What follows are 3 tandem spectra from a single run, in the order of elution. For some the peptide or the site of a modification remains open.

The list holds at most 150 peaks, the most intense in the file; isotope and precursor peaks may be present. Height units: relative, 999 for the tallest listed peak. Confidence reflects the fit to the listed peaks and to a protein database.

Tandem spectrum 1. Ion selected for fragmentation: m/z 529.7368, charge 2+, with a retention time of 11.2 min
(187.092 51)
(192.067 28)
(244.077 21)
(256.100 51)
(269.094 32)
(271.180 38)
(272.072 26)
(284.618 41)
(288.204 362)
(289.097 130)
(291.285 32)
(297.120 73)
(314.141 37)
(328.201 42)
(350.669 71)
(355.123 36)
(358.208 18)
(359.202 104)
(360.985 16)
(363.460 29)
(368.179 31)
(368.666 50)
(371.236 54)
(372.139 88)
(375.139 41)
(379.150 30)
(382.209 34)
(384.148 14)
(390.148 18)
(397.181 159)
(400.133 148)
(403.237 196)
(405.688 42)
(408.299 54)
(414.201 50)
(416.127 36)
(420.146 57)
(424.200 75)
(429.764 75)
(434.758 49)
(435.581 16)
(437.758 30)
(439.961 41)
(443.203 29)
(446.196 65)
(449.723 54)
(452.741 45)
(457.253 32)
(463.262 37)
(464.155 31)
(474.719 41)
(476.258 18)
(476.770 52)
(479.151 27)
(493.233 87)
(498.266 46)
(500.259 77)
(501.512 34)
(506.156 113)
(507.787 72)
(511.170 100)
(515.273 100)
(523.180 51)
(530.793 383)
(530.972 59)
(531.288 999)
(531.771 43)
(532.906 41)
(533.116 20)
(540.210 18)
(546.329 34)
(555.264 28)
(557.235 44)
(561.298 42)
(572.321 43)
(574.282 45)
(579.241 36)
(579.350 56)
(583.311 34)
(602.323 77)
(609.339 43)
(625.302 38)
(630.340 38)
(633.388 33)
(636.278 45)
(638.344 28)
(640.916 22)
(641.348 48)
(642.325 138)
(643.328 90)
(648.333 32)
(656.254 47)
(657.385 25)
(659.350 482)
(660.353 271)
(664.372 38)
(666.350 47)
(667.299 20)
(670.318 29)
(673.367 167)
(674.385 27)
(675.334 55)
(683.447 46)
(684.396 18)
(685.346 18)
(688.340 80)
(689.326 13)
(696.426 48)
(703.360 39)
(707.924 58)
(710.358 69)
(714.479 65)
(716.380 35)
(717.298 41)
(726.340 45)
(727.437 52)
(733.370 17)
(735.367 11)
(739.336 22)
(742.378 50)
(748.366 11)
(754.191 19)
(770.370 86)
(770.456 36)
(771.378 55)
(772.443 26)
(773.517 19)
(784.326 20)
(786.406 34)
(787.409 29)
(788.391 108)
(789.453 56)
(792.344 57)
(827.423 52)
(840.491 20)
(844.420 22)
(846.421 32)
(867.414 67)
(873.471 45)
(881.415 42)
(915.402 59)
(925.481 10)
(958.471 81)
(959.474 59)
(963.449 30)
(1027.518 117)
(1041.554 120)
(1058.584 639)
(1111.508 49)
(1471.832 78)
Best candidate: C[Carbamidomethyl]AGQ[Ammonia-loss]QQDIR
Assignment confidence: fair
Assignments:
659.35 y5
288.20 y2
660.35 y5 isotope
403.24 y3
400.13 b4
642.33 y5-NH3
289.10 b3
511.17 b5-NH3
643.33 y5-NH3 isotope
770.37 y6
297.12 internal GQ[Ammonia-loss]Q
771.38 y6 isotope
449.72 y8^2+
414.20 y7^2+
641.35 y5-H2O
656.25 b6
881.42 y8-NH3
405.69 y7-NH3^2+
271.18 y2-NH3

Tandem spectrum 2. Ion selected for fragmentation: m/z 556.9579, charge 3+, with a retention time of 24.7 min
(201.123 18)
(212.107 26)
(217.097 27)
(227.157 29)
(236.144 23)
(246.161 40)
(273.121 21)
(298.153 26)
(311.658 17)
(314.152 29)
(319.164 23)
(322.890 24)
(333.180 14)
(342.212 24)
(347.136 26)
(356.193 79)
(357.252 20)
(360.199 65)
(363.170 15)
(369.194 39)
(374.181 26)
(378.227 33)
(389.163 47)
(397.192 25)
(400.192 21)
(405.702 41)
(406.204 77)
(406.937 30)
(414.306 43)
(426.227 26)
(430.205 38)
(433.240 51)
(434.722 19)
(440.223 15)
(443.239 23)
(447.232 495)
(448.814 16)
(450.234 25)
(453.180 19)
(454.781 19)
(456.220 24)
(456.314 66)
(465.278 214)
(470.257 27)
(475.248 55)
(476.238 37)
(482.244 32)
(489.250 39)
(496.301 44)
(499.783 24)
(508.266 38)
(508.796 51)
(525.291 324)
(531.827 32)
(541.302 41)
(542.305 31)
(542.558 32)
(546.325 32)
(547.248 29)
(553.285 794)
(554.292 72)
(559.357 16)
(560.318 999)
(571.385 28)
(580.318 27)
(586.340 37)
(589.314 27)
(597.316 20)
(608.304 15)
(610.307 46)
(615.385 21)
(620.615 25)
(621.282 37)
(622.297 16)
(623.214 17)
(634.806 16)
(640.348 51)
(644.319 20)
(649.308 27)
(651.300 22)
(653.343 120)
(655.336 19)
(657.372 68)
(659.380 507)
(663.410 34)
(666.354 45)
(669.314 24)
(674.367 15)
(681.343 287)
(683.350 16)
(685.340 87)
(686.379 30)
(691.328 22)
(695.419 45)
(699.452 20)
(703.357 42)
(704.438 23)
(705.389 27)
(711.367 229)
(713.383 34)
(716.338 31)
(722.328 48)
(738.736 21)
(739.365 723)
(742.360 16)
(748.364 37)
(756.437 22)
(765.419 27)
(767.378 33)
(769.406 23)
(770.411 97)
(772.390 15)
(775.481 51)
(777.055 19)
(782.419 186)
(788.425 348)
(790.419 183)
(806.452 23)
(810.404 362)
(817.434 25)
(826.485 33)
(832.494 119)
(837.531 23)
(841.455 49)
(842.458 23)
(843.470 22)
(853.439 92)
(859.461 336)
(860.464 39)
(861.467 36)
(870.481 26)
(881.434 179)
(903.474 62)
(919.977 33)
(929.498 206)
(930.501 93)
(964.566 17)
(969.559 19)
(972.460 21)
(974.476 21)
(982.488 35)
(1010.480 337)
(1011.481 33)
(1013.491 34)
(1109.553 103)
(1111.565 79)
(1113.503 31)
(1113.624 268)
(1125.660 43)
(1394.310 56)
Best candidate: [Carbamidomethyl]-RGPGGAWAAEVISNAR
Assignment confidence: tentative
Assignments:
560.32 y5
553.29 b6
739.37 b7
659.38 y6
447.23 y4
810.40 b8
788.43 y7
1010.48 b10
859.46 y8
525.29 a6
711.37 a7
881.43 b9
1109.55 b11
770.41 y7-H2O
853.44 a9
554.29 b6 isotope
360.20 y3
841.46 y8-H2O
722.33 b7-NH3
703.36 b14-H2O^2+
405.70 b8^2+
860.46 y8 isotope
430.21 y4-NH3
861.47 y8 2nd isotope
982.49 a10
1011.48 b10 isotope
482.24 b5
397.19 b8-NH3^2+
842.46 y8-H2O isotope
273.12 internal SNA
655.34 b13^2+
201.12 internal IS

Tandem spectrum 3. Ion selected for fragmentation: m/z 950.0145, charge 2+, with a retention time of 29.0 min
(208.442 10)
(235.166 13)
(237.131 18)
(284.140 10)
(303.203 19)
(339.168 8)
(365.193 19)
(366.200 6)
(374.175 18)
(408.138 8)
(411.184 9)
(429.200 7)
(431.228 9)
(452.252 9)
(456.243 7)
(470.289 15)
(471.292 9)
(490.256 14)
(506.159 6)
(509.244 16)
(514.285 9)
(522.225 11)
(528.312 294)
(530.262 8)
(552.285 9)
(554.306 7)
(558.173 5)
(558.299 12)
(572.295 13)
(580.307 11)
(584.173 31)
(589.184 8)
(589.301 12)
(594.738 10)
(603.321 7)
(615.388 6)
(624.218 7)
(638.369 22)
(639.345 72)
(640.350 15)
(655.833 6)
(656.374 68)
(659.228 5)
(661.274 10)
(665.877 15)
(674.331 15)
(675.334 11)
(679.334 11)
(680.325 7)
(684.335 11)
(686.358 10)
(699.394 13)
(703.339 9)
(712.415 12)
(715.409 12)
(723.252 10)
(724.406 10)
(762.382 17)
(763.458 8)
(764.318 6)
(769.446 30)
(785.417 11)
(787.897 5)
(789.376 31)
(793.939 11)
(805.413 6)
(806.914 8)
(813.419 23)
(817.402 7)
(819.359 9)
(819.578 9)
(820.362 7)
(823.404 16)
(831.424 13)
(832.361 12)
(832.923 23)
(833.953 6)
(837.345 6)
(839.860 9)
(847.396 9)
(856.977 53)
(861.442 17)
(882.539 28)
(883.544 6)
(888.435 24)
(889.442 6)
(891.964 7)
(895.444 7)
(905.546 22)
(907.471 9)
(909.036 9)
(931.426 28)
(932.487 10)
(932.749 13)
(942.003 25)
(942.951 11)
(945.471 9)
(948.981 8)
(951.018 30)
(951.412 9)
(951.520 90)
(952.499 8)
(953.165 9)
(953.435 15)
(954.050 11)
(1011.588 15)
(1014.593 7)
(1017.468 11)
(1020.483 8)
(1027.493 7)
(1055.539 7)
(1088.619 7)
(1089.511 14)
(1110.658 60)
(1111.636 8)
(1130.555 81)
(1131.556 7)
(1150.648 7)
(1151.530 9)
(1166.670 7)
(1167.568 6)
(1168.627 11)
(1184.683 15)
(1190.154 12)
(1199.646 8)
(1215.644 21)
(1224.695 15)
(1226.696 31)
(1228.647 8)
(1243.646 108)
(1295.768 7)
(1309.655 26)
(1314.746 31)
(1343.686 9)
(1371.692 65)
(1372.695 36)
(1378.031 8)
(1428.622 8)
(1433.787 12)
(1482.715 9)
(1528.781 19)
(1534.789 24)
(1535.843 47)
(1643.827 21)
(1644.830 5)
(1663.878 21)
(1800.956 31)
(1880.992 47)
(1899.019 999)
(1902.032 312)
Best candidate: [Carbamidomethyl]-WLVISLLEDEQLEVR
Assignment confidence: tentative
Assignments:
1899.02 p
1243.65 y10
1130.56 y9
656.37 b5
769.45 b6
882.54 b7
888.44 y7
638.37 b5-H2O
509.24 y8^2+
1011.59 b8
1017.47 y8
1131.56 y9 isotope
889.44 y7 isotope
883.54 b7 isotope

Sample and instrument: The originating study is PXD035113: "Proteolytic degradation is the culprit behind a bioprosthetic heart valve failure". This sample is of Homo sapiens origin. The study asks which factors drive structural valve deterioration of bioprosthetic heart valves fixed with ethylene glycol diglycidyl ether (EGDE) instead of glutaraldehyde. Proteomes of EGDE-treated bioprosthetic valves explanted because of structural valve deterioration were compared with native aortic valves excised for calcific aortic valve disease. Digestion enzyme: trypsin. The mass spectrometer was maXis.